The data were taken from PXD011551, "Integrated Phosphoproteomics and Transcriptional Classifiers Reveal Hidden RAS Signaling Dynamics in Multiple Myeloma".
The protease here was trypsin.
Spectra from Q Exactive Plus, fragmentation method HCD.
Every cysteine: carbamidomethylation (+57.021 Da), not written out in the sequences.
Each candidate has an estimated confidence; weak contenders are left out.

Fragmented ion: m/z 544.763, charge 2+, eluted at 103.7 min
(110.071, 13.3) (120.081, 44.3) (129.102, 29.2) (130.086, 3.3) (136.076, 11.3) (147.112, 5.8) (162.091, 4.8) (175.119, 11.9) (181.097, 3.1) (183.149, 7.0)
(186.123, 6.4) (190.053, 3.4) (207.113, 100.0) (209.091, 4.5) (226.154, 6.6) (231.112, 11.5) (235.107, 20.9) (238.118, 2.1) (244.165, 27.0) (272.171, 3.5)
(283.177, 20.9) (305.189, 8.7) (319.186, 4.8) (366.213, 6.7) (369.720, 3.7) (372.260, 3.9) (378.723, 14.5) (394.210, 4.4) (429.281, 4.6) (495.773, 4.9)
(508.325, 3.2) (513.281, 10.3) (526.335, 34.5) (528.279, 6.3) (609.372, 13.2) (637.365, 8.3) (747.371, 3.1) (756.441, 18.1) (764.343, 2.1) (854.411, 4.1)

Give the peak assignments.
y1 +K 147.112, y2 +P 244.165, y3 +K 372.260, y4 +G 429.281, y5 +P 526.335, y7 +FT[+79.9663] 854.411, b2 +SF 235.107, y1-18 129.102, y1-17 130.086, y2-18 226.154, y6-98 609.372, y6-98(2+) 305.189, y7-98 756.441, y7-98(2+) 378.723, a2 207.113, precursor-98(2+) 495.773, internal GK 186.123, internal PGK 283.177, Imm-F 120.081

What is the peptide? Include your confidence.
SFFT[+79.9663]PGKPK [high]

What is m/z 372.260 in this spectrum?
The peak at m/z 372.260 is y3: the last 3 residues (KPK), charge 1+.